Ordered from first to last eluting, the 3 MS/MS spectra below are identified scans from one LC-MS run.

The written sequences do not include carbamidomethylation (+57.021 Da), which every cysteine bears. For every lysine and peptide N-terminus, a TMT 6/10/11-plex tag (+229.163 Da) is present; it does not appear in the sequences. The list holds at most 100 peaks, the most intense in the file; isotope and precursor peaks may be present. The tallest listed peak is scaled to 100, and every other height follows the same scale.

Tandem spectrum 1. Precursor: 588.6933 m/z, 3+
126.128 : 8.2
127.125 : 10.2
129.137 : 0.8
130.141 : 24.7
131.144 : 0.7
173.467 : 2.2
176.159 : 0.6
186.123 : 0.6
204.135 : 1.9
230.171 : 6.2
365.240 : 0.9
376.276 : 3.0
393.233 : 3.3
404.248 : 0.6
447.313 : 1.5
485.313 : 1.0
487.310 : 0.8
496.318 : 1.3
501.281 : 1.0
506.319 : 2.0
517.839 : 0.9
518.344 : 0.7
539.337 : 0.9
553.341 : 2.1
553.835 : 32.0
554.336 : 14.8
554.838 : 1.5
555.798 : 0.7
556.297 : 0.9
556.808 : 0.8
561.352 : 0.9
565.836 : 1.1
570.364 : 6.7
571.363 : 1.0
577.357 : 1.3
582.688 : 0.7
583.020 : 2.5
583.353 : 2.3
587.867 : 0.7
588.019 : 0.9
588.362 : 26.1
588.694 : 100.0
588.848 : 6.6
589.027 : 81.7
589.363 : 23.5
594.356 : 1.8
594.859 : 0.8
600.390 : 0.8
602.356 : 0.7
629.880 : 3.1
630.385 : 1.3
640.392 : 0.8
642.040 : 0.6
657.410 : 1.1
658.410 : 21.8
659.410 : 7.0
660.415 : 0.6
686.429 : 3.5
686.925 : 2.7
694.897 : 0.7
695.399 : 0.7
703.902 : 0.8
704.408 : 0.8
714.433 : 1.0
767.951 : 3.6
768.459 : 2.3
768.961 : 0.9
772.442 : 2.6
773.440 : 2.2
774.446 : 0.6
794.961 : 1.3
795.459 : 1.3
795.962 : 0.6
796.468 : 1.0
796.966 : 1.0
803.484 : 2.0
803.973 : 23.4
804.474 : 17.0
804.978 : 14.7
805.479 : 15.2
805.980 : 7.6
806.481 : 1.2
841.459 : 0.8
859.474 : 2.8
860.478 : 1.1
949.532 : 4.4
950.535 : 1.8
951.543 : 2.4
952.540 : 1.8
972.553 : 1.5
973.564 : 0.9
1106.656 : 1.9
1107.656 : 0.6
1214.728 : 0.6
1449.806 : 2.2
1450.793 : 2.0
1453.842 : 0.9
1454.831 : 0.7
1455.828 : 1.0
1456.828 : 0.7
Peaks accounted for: 376.276 is y1 +K, 447.313 is y2 +A, 561.352 is y3 +N, 658.410 is y4 +P, 594.356 is y7^2 +GKD, 629.880 is y8^2 +A, 686.429 is y9^2 +L, 393.233 is b1 +Y, 506.319 is b2 +L, 577.357 is b3 +A, 496.318 is b5^2 +GK, 1106.656 is b6 +D, 553.835 is b6^2, 602.356 is b7^2 +P, 694.897 is b9^2 +NA, 487.310 is b5-H2O^2, 365.240 is a1, 582.688 is p-H2O^3, 583.020 is p-NH3^3, 588.694 is p^3, 230.171 is tag ion, 126.128 is reporter, 127.125 is reporter, 129.137 is reporter, 130.141 is reporter, 131.144 is reporter, 554.336 is b6^2+i, 554.838 is b6^2+2i, 583.353 is p-NH3^3+i, 589.027 is p^3+i, 589.363 is p^3+2i, 594.859 is y7^2+i, 630.385 is y8^2+i, 659.410 is y4+i, 660.415 is y4+2i, 686.925 is y9^2+i, 695.399 is b9^2+i, 1107.656 is b6+i
Candidate peptides: {"YLAGKDPNAK": "firm, 99%"}

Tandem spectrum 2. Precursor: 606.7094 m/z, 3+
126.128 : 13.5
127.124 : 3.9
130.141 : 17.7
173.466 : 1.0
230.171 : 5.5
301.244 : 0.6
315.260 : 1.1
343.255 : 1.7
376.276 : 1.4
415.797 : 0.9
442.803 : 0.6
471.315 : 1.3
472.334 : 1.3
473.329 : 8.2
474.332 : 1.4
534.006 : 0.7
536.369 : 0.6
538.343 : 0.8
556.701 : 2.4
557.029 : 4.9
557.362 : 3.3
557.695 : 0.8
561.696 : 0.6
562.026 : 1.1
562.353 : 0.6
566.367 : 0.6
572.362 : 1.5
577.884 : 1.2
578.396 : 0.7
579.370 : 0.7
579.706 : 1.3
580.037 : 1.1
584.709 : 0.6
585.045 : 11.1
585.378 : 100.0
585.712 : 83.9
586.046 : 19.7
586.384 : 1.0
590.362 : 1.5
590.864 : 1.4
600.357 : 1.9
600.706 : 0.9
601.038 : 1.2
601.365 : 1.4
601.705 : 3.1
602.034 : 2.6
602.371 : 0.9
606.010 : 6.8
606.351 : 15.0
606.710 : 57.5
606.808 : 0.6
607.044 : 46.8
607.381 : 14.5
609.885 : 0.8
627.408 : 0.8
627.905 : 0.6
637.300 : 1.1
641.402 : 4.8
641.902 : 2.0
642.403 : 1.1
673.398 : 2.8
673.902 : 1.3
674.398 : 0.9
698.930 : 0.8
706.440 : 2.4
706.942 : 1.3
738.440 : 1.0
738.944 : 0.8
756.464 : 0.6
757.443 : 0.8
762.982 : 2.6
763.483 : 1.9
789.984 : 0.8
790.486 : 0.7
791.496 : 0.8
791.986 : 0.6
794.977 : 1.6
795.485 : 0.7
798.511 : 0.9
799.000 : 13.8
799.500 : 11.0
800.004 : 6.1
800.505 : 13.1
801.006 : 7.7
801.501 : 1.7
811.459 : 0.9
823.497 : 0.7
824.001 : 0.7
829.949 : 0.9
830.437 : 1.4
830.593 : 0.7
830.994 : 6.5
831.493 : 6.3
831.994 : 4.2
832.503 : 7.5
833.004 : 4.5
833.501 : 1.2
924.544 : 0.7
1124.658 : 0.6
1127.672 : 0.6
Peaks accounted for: 376.276 is y1 +K, 473.329 is y2 +P, 830.593 is y3 +K, 415.797 is y3^2, 472.334 is y4^2 +L, 536.369 is y5^2 +Q, 609.885 is y6^2 +M[+15.9949], 738.440 is y8^2 +QE, 343.255 is b1 +L, 471.315 is b2 +Q, 600.357 is b3 +E, 673.398 is b7^2, 577.884 is y6-CH4SO^2, 706.440 is y8-CH4SO^2, 315.260 is a1, 572.362 is a3, 585.378 is p-CH4SO^3, 600.706 is p-H2O^3, 601.038 is p-NH3^3, 606.710 is p^3, 230.171 is tag ion, 126.128 is reporter, 127.124 is reporter, 130.141 is reporter, 474.332 is y2+i, 585.712 is p-CH4SO^3+i, 586.046 is p-CH4SO^3+2i, 586.384 is p-CH4SO^3+3i, 601.365 is b3+i, 602.371 is b3+2i, 607.044 is p^3+i, 607.381 is p^3+2i, 673.902 is b7^2+i, 674.398 is b7^2+2i, 706.942 is y8-CH4SO^2+i, 738.944 is y8^2+i
Candidate peptides: {"LQEM[+15.9949]QLKPK": "good, 90%"}

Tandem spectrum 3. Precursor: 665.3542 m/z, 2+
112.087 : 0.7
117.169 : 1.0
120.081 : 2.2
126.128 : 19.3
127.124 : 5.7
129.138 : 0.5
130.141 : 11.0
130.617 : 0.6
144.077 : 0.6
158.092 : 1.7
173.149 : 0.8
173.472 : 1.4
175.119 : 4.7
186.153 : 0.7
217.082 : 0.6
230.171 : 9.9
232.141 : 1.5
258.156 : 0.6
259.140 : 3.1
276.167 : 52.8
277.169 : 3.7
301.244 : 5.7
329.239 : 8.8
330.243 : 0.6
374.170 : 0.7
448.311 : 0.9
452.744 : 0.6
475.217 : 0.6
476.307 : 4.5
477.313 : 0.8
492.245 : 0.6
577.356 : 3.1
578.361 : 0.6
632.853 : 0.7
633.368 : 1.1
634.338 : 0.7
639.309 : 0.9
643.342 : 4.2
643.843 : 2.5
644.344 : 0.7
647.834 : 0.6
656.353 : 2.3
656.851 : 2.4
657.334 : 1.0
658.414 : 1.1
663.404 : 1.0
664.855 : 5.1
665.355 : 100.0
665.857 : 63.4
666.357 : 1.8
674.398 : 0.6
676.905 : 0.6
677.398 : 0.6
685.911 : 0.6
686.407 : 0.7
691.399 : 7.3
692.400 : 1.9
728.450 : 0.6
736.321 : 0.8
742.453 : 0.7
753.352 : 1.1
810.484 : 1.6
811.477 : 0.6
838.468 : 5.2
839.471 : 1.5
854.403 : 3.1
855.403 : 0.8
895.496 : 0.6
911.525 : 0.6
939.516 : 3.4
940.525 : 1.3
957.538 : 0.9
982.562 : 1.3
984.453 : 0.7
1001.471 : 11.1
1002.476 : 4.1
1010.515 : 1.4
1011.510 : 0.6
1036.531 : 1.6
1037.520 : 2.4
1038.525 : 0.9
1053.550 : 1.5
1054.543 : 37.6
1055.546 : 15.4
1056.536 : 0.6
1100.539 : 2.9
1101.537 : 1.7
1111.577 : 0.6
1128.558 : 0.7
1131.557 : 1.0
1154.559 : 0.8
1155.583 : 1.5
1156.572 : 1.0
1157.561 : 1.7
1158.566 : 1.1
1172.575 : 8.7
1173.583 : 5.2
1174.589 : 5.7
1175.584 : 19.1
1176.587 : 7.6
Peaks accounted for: 175.119 is y1 +R, 276.167 is y2 +T, 492.245 is y4 +TD, 639.309 is y5 +F, 753.352 is y6 +N, 854.403 is y7 +T, 1001.471 is y8 +F, 329.239 is b1 +V, 476.307 is b2 +F, 577.356 is b3 +T, 691.399 is b4 +N, 838.468 is b5 +F, 939.516 is b6 +T, 1054.543 is b7 +D, 1155.583 is b8 +T, 158.092 is y1-NH3, 258.156 is y2-H2O, 259.140 is y2-NH3, 374.170 is y3-NH3, 475.217 is y4-NH3, 736.321 is y6-NH3, 1036.531 is b7-H2O, 1037.520 is b7-NH3, 301.244 is a1, 448.311 is a2, 663.404 is a4, 911.525 is a6, 656.353 is p-H2O^2, 665.355 is p^2, 217.082 is TD internal, 112.087 is immonium R-NH3, 120.081 is immonium F, 230.171 is tag ion, 126.128 is reporter, 127.124 is reporter, 129.138 is reporter, 130.141 is reporter, 277.169 is y2+i, 330.243 is b1+i, 477.313 is b2+i, 578.361 is b3+i, 656.851 is p-H2O^2+i, 665.857 is p^2+i, 666.357 is p^2+2i, 692.400 is b4+i, 839.471 is b5+i, 855.403 is y7+i, 940.525 is b6+i, 1002.476 is y8+i, 1038.525 is b7-NH3+i, 1055.546 is b7+i
Candidate peptides: {"VFTNFTDTR": "firm, 99%"}

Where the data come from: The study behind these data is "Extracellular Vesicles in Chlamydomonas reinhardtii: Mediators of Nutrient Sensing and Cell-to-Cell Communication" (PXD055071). Sample: Chlamydomonas reinhardtii. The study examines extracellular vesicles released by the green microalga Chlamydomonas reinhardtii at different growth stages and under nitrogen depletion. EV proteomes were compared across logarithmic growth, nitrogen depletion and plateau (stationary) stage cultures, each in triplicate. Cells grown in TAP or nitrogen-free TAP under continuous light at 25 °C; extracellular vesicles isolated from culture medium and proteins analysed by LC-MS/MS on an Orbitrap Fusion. Experimental condition: material: extracellular vesicles from culture medium. The protein sample was treated with trypsin for digestion. Data were collected with HCD fragmentation on Orbitrap Fusion.